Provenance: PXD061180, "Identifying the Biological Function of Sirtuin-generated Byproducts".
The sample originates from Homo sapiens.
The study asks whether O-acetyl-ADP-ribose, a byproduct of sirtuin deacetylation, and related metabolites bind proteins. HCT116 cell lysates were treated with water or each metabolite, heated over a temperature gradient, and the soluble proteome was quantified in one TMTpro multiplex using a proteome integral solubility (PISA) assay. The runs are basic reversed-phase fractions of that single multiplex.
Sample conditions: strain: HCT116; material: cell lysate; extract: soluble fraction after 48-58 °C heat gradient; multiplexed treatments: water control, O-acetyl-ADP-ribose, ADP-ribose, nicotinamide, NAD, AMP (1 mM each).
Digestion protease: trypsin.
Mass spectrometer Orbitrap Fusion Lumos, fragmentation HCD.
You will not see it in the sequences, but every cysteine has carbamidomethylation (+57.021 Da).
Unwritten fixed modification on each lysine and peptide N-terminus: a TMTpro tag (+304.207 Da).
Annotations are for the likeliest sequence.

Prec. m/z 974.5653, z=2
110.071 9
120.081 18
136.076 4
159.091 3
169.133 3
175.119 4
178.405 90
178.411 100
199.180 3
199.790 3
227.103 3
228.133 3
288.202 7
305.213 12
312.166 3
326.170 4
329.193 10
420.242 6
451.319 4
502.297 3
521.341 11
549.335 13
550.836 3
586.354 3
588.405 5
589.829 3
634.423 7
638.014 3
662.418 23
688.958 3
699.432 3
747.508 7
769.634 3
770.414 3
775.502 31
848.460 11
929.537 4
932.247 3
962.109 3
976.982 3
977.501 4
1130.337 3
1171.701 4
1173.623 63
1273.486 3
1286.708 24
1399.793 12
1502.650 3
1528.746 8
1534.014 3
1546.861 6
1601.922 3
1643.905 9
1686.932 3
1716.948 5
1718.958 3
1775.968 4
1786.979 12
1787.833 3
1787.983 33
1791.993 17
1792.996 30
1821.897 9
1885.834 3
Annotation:
175.12,y1+
329.19,y3+
848.46,y8+
977.50,y9+
1173.62,y11+
1286.71,y12+
1399.79,y13+
1546.86,y14+
549.34,b2+
662.42,b3+
775.50,b4+
1171.70,b8+
312.17,y3-NH3+
1601.92,b12-H2O+
521.34,a2+
634.42,a3+
747.51,a4+
326.17,int(PVE)
120.08,Imm-F
136.08,Imm-Y
305.21,whole tag
Likeliest peptide: PFLLPVEAVYSVPGR [almost certain, 99%]
Mods: only the fixed ones
Chemical formula: C87[13C]7H147N19[15N]2O23
Theoretical neutral mass: 1947.1154 Da
Share of listed intensity explained: 39%
Backbone bonds with an ion: 9 of 14
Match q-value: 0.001
Protein: Elongation factor Tu, mitochondrial (TUFM, P49411)
Position in protein: 260-274
Organism: Homo sapiens
Precursor neutral mass: 1947.116 Da
Order not shown by the fragments: P5-V6, V9-V12, P13-G14